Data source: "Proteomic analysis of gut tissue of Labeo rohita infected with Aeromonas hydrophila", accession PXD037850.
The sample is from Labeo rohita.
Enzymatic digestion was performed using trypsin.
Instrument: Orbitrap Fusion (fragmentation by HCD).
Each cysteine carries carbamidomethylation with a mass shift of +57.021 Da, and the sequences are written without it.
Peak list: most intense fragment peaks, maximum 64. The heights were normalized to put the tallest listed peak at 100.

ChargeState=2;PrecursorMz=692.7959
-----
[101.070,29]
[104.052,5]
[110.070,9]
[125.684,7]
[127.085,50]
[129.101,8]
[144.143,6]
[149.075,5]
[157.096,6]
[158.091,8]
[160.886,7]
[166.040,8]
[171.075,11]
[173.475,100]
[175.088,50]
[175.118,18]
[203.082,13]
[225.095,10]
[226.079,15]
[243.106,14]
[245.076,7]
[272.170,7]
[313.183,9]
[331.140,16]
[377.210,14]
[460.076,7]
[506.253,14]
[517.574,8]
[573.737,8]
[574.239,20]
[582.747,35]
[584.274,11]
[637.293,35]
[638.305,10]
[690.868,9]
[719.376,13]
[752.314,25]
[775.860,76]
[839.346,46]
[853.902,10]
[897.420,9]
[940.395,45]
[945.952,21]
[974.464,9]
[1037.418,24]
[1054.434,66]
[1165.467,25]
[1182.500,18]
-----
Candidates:
  AMQNTSDMETTR, probability 99%
Formula: C52H89N17O23S2
Precursor mass error: +1.0 ppm
Backbone bonds with an ion: 9 of 11
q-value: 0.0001
Identified fragments:
ion	m/z
immonium Q	101.070
immonium M	104.052
y1-NH3	158.091
a2	175.088
y1	175.118
b2	203.082
internal QN	243.106
b3	331.140
y3	377.210
y4	506.253
y10-H2O++	582.747
y5	637.293
y6	752.314
y7	839.346
y8	940.395
y9-NH3	1037.418
y9	1054.434
y10-NH3	1165.467
y10	1182.500